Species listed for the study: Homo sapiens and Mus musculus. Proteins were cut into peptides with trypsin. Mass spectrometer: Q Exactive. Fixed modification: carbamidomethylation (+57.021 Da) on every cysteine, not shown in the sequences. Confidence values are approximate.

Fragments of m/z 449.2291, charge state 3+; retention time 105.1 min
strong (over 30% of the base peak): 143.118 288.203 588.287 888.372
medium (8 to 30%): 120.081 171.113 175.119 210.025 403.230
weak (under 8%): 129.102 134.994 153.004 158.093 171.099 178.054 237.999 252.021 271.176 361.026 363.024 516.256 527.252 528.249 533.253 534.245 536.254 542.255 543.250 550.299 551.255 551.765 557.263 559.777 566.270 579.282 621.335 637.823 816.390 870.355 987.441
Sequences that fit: unassigned
Measured neutral mass: 1344.665 Da